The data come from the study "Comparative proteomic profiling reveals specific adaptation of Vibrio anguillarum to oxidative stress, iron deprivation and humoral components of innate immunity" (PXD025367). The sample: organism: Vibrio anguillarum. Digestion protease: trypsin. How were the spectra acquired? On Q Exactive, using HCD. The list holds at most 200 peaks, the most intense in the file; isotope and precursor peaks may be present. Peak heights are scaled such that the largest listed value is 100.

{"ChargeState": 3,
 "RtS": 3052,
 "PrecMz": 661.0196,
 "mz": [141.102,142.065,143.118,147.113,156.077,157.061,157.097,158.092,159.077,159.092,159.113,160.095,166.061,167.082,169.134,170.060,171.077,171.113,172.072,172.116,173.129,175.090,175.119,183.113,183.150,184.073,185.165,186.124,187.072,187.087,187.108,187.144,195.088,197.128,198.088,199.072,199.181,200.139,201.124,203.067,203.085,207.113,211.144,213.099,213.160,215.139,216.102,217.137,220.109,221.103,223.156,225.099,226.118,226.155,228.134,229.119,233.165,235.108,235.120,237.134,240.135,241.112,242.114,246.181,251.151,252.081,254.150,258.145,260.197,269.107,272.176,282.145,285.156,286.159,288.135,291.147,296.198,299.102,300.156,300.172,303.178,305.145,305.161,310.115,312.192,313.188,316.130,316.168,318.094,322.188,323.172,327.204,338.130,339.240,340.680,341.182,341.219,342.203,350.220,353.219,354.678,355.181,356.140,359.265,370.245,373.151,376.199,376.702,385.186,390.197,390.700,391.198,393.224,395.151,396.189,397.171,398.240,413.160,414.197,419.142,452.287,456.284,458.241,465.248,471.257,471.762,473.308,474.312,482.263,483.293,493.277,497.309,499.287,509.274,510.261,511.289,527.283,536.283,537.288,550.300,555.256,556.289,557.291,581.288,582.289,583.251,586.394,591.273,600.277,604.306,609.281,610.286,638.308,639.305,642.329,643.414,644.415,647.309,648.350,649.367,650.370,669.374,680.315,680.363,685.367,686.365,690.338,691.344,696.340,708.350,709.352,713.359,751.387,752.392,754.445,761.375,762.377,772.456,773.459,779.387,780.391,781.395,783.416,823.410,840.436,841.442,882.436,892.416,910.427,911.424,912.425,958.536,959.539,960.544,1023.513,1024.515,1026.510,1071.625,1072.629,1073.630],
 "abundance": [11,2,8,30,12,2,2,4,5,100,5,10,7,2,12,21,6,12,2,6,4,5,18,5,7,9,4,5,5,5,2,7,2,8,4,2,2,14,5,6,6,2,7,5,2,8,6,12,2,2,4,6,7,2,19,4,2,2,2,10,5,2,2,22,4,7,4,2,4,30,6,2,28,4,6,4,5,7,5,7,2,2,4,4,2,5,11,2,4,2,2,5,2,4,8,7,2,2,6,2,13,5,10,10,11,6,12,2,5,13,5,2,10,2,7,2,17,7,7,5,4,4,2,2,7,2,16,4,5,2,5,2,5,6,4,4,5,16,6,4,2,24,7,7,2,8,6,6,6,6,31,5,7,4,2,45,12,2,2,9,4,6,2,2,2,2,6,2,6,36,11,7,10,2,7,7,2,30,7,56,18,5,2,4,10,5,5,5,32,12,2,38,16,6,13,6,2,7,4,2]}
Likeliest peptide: MHSGPVVAMIWEGLNIVK
Estimated confidence: secure, 99%
Other contenders: -
Modified residues: none
Theoretical neutral mass: 1980.0325 Da
Mass error: +2.2 ppm
Explained intensity: 63%
Bonds covered: 15 of 17
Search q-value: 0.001
Measured neutral mass: 1980.037 Da
Identified fragments: 143.118: internal VA-CO; 147.113: y_1; 159.077: internal EG-CO; 159.092: W immonium; 160.095: W immonium isotope; 169.134: internal PV-CO; 171.113: internal VA; 175.090: internal AM-CO; 185.165: internal IV-CO; 187.072: internal EG; 197.128: internal PV; 200.139: internal LN-CO; 203.085: internal AM; 213.160: internal IV; 225.099: internal HS; 228.134: internal LN; 241.112: a_2; 242.114: internal SGP; 246.181: y_2; 254.150: internal GPV; 269.107: b_2; 272.176: internal IW-CO; 282.145: internal EGL-H2O; 285.156: internal GLN; 286.159: internal GLN isotope; 288.135: internal WE-CO; 296.198: internal PVV; 300.156: internal EGL; 300.172: internal IW; 305.145: b_6++; 316.130: internal WE; 316.168: internal AMI; 327.204: internal NIV; 338.130: b_3-H2O; 341.182: internal SGPV; 341.219: internal LNI; 353.219: internal GPVV; 354.678: b_7++; 355.181: b_7++ isotope; 356.140: b_3; 359.265: y_3; 373.151: internal WEG; 390.197: b_8++; 390.700: b_8++ isotope; 391.198: b_8++ 2nd isotope; 395.151: b_4-H2O; 398.240: internal GLNI; 413.160: b_4; 414.197: internal EGLN; 456.284: y_4-NH3; 471.257: y_8-NH3++; 471.762: y_8-NH3++ isotope; 473.308: y_4; 474.312: y_4 isotope; 581.288: a_6; 582.289: a_6 isotope; 586.394: y_5; 591.273: b_6-H2O; 609.281: b_6; 610.286: b_6 isotope; 643.414: y_6; 644.415: y_6 isotope; 690.338: b_7-H2O; 691.344: b_7-H2O isotope; 708.350: b_7; 709.352: b_7 isotope; 751.387: a_8; 752.392: a_8 isotope; 754.445: y_7-H2O; 761.375: b_8-H2O; 762.377: b_8-H2O isotope; 772.456: y_7; 773.459: y_7 isotope; 779.387: b_8; 780.391: b_8 isotope; 781.395: b_8 2nd isotope; 882.436: a_9; 892.416: b_9-H2O; 910.427: b_9; 911.424: b_9 isotope; 912.425: b_9 2nd isotope; 958.536: y_8; 959.539: y_8 isotope; 960.544: y_8 2nd isotope; 1023.513: b_10; 1024.515: b_10 isotope; 1071.625: y_9; 1072.629: y_9 isotope; 1073.630: y_9 2nd isotope